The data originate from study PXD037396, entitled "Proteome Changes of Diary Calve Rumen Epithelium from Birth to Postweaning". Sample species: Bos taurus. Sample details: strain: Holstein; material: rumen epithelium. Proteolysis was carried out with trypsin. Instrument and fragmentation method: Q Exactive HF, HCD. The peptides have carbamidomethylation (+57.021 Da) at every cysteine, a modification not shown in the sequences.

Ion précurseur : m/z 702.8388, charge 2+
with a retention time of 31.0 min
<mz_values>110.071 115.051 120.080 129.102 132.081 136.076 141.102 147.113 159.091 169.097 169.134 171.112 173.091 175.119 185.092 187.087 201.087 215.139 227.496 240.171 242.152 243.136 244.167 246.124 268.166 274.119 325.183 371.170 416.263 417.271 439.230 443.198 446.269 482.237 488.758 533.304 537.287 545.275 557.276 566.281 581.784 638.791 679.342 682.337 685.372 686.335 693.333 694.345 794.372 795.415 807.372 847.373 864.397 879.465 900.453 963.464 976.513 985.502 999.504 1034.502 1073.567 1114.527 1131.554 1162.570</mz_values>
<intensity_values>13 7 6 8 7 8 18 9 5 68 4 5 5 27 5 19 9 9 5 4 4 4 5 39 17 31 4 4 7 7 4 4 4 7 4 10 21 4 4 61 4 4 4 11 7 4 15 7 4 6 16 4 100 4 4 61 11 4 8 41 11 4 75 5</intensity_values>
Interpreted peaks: y8+ at 864.40; y11+ at 1131.55; internal PA at 169.10; y9+ at 963.46; y11++ at 566.28; y10+ at 1034.50; a2+ at 246.12; b2+ at 274.12; y1+ at 175.12; internal PA-CO at 141.10; internal PAV at 268.17; y7+ at 807.37; y6+ at 693.33; y5+ at 533.30; y9++ at 482.24; Imm-W at 159.09; internal AV at 171.11; y4+ at 446.27; b3+ at 371.17; y11-H2O++ at 557.28; y8-NH3+ at 847.37; internal PAVGN at 439.23; y11-NH3+ at 1114.53
Interpretation: SWPAVGNCSSAIR (prob. 99%)
Formula: C59H93N19O19S; Precursor mass error: +1.0 ppm; Share of listed intensity explained: 69%; Backbone bonds with an ion: 9 of 12; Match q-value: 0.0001; Protein: Hemopexin (HPX, Q3SZV7); Position in protein: 182-194; Measured neutral mass: 1403.663 Da; Order taken from the database: S1-W2, S10-I12
Probable co-eluting peptide: ELYGFLHQQNR (2+, m/z 702.85): y4+ at 545.28; y5+ at 682.34; y6+ at 795.42; y8+ at 999.50; y9+ at 1162.57